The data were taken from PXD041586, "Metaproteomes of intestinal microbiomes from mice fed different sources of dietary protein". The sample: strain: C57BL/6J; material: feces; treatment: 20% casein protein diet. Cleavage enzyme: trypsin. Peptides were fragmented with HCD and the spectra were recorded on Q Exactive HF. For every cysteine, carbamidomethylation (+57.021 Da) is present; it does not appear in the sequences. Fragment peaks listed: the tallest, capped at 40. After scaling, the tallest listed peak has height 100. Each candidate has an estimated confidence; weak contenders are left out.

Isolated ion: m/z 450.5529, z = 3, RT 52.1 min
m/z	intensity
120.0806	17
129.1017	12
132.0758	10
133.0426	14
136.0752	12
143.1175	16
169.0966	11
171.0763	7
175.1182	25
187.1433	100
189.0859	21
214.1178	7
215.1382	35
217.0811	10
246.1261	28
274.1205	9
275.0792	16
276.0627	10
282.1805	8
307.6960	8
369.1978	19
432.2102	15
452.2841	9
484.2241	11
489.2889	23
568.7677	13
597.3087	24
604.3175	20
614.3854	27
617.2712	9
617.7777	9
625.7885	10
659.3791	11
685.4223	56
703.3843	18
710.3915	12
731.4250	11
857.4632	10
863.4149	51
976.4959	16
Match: VNCICVDWKR (0.99)
Modified residues: only the fixed ones | Elemental formula: C57H92N18O16S2 | Intensity explained: 31% | Bonds covered: 8 of 9 | Residues the ladder does not order: W8-K9
Fragment matches: 133.0426 Imm-C(cam); 175.1182 y1; 214.1178 b2; 432.2102 y6^2; 489.2889 y3; 568.7677 y8^2; 604.3175 y4; 617.2712 y9-NH3^2; 617.7777 y9-NH3^2 isotope; 625.7885 y9^2; 703.3843 y5; 863.4149 y6; 976.4959 y7
Another precursor seems to contribute: SEDCFILDHGR (3+), giving 217.0811 b2; 369.1978 y3; 484.2241 y4; 597.3087 y5; 710.3915 y6; 857.4632 y7